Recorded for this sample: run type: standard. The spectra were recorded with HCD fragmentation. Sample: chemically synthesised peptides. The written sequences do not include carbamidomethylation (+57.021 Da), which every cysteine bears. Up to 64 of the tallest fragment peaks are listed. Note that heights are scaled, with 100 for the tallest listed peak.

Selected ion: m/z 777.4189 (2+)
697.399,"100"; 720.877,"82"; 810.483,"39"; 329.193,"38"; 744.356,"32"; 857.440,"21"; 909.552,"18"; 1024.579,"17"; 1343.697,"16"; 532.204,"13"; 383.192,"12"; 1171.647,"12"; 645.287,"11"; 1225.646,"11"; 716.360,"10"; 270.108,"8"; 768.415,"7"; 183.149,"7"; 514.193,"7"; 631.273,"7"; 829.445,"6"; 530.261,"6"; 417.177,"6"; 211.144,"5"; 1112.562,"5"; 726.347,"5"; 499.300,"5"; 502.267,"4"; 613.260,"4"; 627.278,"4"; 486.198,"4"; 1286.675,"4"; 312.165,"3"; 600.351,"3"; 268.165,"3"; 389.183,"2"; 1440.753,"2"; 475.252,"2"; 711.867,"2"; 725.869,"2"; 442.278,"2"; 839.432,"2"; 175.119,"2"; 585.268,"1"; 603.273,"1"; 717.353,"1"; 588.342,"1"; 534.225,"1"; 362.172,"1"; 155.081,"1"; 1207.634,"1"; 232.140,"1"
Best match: LPGDFDVLPTGIPGR - confident
Modified residues: none | Chemical formula: C71H112N18O21 | Monoisotopic mass: 1552.8249 Da | Share of listed intensity explained: 96%
Marked peaks:
PG internal 155.081
y1 175.119
a2 183.149
b2 211.144
y2 232.140
b3 268.165
PGD internal 270.108
y3-NH3 312.165
y3 329.193
FDV internal 362.172
b4 383.192
PGDF internal 417.177
y4 442.278
FDVL internal 475.252
y5 499.300
a5 502.267
b5 530.261
PGDFD internal 532.204
y6 600.351
b6-H2O 627.278
PGDFDV internal 631.273
b6 645.287
y7 697.399
y14-H2O(2+) 711.867
a7 716.360
y14(2+) 720.877
b7-H2O 726.347
b7 744.356
prec-H2O(2+) 768.415
y8 810.483
a8 829.445
b8-H2O 839.432
b8 857.440
y9 909.552
y10 1024.579
b11 1112.562
y11 1171.647
b12-H2O 1207.634
b12 1225.646
y12 1286.675
y13 1343.697
y14 1440.753